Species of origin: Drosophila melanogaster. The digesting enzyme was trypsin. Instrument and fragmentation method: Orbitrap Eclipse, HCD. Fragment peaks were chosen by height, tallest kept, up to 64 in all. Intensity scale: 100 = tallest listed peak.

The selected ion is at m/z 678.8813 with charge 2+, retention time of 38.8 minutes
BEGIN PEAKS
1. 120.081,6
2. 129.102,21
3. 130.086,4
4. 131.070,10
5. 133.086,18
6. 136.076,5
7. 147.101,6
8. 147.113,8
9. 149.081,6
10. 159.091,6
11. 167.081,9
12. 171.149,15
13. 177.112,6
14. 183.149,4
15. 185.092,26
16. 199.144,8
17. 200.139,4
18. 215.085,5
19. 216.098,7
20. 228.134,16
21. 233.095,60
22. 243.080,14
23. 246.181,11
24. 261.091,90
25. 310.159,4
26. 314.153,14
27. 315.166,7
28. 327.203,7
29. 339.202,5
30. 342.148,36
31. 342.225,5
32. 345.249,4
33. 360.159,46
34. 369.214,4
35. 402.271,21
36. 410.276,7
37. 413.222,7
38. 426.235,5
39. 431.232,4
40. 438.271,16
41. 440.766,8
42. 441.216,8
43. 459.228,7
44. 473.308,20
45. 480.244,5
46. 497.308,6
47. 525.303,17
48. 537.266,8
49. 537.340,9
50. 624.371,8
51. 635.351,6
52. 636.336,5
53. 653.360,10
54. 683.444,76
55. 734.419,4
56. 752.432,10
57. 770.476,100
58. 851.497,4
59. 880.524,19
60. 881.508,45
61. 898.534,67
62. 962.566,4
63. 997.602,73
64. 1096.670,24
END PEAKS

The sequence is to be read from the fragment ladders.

The 2+ precursor ion, m/z 678.8813, has neutral mass 1355.748 Da.

Take water plus a proton (19.018) as the start and read the y series from the C-terminus:
y1 147.113: +128.095 = K
y2 246.181: +99.068 = V
y3 345.249: +99.068 = V
y4 402.271: +57.022 = G
y5 473.308: +71.037 = A
y7 683.444: +210.136 = maybe L/I + P; order not shown
y8 770.476: +87.032 = S
y9 898.534: +128.058 = Q
y10 997.602: +99.068 = V
y11 1096.670: +99.068 = V
Mass difference, last y ion to MH+: 260.09 = maybe E + M; order not shown

For the b series, read from the N-terminus and start from a proton (1.007):
b2 261.091: +260.084 = maybe E + M; order not shown
b3 360.159: +99.068 = V
b4 459.228: +99.069 = V

These steps get as far as [260.084]VVQS[210.136]AGVVK, leaving the gaps open.

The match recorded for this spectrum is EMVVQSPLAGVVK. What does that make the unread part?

260.084: EM, 260.083 by calculation
210.136: PL, 210.137 by calculation
Calculated mass 1355.748 Da; observed 1355.748 Da.

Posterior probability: 0.99
Assigned peaks: y1-H2O at 129.102 | y1-NH3 at 130.086 | y1 at 147.113 | int. SP-H2O at 167.081 | int. VV-CO at 171.149 | int. SP at 185.092 | int. VV at 199.144 | int. VQ-CO at 200.139 | int. QS at 216.098 | int. VQ at 228.134 | a2 at 233.095 | b2-H2O at 243.080 | y2 at 246.181 | b2 at 261.091 | int. VQS at 315.166 | int. VVQ at 327.203 | int. PLAG at 339.202 | b3-H2O at 342.148 | y7^2+ at 342.225 | y3 at 345.249 | b3 at 360.159 | int. SPLA at 369.214 | y4 at 402.271 | int. QSPL at 426.235 | a4 at 431.232 | int. PLAGV at 438.271 | y9-H2O^2+ at 440.766 | b4-H2O at 441.216 | b4 at 459.228 | y5 at 473.308 | int. PLAGVV at 537.340 | y7 at 683.444 | y8 at 770.476 | y9-H2O at 880.524 | y9-NH3 at 881.508 | y9 at 898.534 | y10 at 997.602 | y11 at 1096.670